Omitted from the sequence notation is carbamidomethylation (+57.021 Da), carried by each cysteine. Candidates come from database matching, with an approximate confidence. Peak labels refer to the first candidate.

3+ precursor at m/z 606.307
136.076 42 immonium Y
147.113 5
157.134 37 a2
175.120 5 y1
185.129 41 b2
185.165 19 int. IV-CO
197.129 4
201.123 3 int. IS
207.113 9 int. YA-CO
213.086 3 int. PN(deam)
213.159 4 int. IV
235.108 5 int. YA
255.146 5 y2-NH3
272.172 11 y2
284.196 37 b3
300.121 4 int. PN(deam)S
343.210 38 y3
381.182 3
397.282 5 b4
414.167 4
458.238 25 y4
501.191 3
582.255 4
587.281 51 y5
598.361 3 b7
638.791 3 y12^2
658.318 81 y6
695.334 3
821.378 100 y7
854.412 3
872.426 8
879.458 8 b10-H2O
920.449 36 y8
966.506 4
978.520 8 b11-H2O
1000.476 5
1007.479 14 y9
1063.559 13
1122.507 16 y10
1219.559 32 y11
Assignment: AIVISGGPN(deam)SVYAEDAPR
Probability correct: 99%
Calculated monoisotopic mass: 1815.9003 Da | Cleavages seen: 15 of 17 | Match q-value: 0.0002 | Residues whose order the peaks leave open: A1-I2, S5-G6

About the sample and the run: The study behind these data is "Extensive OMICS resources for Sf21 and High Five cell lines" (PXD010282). Species listed for the study: Spodoptera frugiperda and Trichoplusia ni. Sample details: strain: High Five; material: cells; extract: tryptic peptides, high pH reversed-phase prefractionated; method: MaxQuant Andromeda peak list, HCD FTMS. Digest: trypsin. These are deconvoluted peaks, so an ion of higher charge, the precursor included, can appear at its 1+ m/z.